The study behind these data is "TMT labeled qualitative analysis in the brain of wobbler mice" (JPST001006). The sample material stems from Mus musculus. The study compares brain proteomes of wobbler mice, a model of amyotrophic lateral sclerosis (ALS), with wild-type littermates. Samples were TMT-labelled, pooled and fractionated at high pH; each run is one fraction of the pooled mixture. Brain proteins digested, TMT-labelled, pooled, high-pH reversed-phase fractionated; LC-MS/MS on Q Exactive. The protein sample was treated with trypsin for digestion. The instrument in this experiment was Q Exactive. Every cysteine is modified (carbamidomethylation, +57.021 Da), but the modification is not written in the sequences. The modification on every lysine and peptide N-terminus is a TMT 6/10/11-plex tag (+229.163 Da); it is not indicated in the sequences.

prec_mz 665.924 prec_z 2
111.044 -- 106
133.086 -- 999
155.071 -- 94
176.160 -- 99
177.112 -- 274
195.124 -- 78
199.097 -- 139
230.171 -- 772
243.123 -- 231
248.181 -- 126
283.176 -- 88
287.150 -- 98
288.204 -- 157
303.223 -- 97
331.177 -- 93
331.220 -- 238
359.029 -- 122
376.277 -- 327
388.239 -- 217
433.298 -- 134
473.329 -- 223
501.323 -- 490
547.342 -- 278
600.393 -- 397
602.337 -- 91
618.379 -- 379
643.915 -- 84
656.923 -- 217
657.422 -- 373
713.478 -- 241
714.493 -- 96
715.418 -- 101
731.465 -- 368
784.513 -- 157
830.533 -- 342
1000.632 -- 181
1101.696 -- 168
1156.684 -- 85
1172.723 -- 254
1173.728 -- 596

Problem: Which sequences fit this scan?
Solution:
  TGIVLANGK (99%)

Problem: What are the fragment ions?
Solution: 230.171 is intact tag, 303.223 is a1, 331.220 is b1, 376.277 is y1, 388.239 is b2, 433.298 is y2, 473.329 is a3, 501.323 is b3, 547.342 is y3, 600.393 is b4, 618.379 is y4, 656.923 is p-18^2, 657.422 is p-17^2, 713.478 is b5, 731.465 is y5, 784.513 is b6, 830.533 is y6, 1000.632 is y8